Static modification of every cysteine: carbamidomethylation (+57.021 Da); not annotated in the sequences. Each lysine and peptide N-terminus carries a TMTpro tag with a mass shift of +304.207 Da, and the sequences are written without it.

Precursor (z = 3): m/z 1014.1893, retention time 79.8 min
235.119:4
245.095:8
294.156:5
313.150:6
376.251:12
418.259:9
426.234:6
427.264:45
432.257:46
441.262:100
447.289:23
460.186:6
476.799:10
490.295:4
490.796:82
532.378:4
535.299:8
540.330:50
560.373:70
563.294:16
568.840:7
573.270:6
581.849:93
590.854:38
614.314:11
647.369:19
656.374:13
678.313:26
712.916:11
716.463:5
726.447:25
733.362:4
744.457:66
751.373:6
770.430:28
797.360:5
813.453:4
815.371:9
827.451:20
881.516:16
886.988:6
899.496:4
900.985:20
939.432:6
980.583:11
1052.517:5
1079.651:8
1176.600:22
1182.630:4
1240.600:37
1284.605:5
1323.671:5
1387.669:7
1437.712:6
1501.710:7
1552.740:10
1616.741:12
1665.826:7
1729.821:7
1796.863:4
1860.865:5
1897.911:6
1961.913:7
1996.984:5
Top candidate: AALPSHVVTMLDNFPTNLHPM(+15.99)SQLS
How sure: likely
Could also be: AALPSHVVTMLDNFPTNLHP(+15.99)MSQLS, long shot
Identified fragments for the leading candidate: 678.313 y6, 815.371 y7 +H, 1240.600 y11, 1387.669 y12 +F, 1501.710 y13 +N, 1616.741 y14 +D, 1729.821 y15 +L, 1860.865 y16 +M, 1961.913 y17 +T, 376.251 b1 +A, 447.289 b2 +A, 560.373 b3 +L, 744.457 b5 +PS, 881.516 b6 +H, 441.262 b6++, 980.583 b7 +V, 490.796 b7++, 1079.651 b8 +V, 540.330 b8++, 590.854 b9++ +T, 656.374 b10++ +M, 712.916 b11++ +L, 770.430 b12++ +D, 827.451 b13++ +N, 900.985 b14++ +F, 614.314 y6-CH4SO, 751.373 y7-CH4SO, 797.360 y7-H2O, 1176.600 y11-CH4SO, 1323.671 y12-CH4SO, 1437.712 y13-CH4SO, 1552.740 y14-CH4SO, 1665.826 y15-CH4SO, 1796.863 y16-CH4SO, 1897.911 y17-CH4SO, 1996.984 y18-CH4SO, 726.447 b5-H2O, 432.257 b6-H2O++, 581.849 b9-H2O++, 647.369 b10-H2O++, 532.378 a3, 716.463 a5, 235.119 internal-HP, 245.095 internal-PM(+15.99), 313.150 internal-PTN, 426.234 internal-PTNL, 460.186 internal-PM(+15.99)SQ, 563.294 internal-PTNLH, 573.270 internal-PM(+15.99)SQL

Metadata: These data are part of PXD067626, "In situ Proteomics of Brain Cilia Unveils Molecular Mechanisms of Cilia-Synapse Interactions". Taxon: Mus musculus. Experimental condition: extract: streptavidin-enriched biotinylated proteins; fraction: fraction 10. Cleaved with trypsin. Ions fragmented via HCD.